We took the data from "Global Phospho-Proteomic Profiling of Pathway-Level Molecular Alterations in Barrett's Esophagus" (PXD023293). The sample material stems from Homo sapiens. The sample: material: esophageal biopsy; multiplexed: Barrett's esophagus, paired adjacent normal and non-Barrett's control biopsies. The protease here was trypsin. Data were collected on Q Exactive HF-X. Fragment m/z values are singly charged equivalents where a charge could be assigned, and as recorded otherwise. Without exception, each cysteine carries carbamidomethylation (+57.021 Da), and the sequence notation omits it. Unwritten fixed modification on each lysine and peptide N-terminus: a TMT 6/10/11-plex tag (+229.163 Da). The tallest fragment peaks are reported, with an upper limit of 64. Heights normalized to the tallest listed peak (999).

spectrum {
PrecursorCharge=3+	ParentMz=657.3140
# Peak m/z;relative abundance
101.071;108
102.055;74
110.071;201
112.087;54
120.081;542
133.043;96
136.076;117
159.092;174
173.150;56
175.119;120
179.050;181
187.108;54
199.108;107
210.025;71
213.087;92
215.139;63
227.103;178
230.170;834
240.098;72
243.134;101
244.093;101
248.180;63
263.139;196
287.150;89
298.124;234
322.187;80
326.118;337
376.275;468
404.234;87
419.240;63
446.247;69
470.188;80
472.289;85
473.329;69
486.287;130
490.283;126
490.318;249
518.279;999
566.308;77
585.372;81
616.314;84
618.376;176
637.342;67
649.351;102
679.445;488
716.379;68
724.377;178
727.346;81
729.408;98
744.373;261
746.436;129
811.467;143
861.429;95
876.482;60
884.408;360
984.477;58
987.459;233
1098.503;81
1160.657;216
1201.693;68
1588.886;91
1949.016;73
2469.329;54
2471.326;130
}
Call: SSNPEQDVCSAFRPF
P(correct): 0.99
Modifications: only the fixed ones
Chemical formula: C82[13C]4H129N22[15N]O28S
Calculated mass: 1968.9203 Da
Share of listed intensity explained: 45%
Bonds covered: 11 of 14
Measured neutral mass: 1968.920 Da
Termini: one end was not made by the enzyme
Stretches of unproven order: S1-S2, P4-E5, P14-F15
Fragment ions: 263.14: y2; 419.24: y3; 566.31: y4; 637.34: y5; 724.38: y6; 884.41: y7; 1098.50: y9; 404.23: b2; 518.28: b3; 744.37: b5; 987.46: b7; 727.35: b5-NH3; 490.28: a3; 716.38: a5; 470.19: int. PEQD; 101.07: Q immonium; 102.06: E immonium; 112.09: R-NH3 immonium; 120.08: F immonium; 133.04: C(cam) immonium; 230.17: cleaved tag